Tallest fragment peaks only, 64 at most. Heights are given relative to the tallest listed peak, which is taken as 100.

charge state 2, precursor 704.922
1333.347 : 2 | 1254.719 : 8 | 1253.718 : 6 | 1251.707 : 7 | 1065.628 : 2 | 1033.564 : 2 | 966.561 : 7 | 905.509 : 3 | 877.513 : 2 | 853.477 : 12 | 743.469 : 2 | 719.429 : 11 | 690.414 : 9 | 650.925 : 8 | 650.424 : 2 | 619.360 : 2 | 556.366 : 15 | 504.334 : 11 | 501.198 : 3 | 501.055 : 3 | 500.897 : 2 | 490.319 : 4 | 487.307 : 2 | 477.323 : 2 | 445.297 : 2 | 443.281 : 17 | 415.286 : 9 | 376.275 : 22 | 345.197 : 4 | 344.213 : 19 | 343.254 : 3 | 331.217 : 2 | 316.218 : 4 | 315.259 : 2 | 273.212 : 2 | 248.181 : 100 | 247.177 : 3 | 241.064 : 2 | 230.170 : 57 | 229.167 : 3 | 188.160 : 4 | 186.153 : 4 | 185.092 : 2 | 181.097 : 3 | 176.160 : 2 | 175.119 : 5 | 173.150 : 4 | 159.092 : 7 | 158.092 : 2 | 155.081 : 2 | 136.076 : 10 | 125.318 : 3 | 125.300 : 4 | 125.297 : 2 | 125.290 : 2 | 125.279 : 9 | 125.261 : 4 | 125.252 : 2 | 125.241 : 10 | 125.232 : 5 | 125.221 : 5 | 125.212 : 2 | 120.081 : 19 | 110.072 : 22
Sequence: [+229.1629]-NVIYWQK[+229.1629], almost certain
Modified residues: a TMT 6/10/11-plex tag on the N-terminus and a TMT 6/10/11-plex tag on K7
Formula: C62[13C]8H107N13[15N]2O15
Calculated monoisotopic mass: 1407.8280 Da
Intensity explained: 43%
Cleavages seen: 6 of 6
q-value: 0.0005
Protein: Fibrinogen C-terminal domain-containing protein (zgc:194887, A0A8C5BJV1)
Observed mass: 1407.829 Da
Peak identities:
230.170,intact tag
376.275,y1
344.213,b1
443.281,b2
556.366,b3
853.477,y4
504.334,y2
719.429,b4
136.076,imm Y
690.414,y3
415.286,a2
966.561,y5
159.092,imm W
316.218,a1
905.509,b5
877.513,a5
487.307,y2-NH3
1065.628,y6
1033.564,b6

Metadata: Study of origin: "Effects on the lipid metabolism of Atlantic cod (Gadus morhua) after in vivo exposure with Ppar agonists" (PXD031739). Organism: Gadus morhua. Conditions of this sample: material: liver. Peptides were produced with trypsin as the protease. For these measurements the instrument was Q Exactive and fragmentation was done by HCD.